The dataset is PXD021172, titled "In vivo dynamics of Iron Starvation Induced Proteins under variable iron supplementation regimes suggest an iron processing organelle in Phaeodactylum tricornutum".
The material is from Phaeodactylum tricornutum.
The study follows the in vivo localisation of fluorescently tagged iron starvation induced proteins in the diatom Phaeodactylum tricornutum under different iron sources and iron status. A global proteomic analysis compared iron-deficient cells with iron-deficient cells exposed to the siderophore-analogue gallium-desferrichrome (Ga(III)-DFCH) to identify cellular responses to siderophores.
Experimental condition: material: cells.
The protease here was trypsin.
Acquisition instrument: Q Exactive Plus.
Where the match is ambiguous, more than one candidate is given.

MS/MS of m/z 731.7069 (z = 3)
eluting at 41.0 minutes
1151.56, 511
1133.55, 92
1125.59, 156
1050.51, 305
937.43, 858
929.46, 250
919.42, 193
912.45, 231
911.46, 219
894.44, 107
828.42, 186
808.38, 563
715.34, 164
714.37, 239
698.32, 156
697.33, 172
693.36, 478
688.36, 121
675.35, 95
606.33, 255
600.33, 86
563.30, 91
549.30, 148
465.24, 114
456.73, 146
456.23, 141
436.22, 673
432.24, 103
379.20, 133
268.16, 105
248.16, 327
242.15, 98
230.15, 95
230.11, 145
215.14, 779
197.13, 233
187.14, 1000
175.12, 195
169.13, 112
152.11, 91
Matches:
  LTADKANNTLTIEDSGIGMTK (99%)
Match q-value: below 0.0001; Protein match: Heat shock protein 90 (Q5DK78); Residues: 45-65; Species: Phaeodactylum tricornutum
Annotated peaks:
- 187.14: a2
- 937.43: y9
- 215.14: b2
- 436.22: y4
- 808.38: y8
- 1151.56: y11
- 693.36: y7
- 248.16: y2
- 1050.51: y10
- 606.33: y6
- 929.46: b9
- 714.37: b7
- 197.13: b2-H2O
- 912.45: b9-NH3
- 911.46: b9-H2O
- 919.42: y9-H2O
- 828.42: b8
- 1125.59: b11-H2O
- 549.30: y5
- 456.73: b9-NH3(2+)
- 456.23: b9-H2O(2+)
- 379.20: y3
- 465.24: b9(2+)
- 268.16: b3-H2O
- 230.15: y2-H2O
- 675.35: y7-H2O
- 1133.55: y11-H2O
- 563.30: b11-H2O(2+)
- 600.33: b6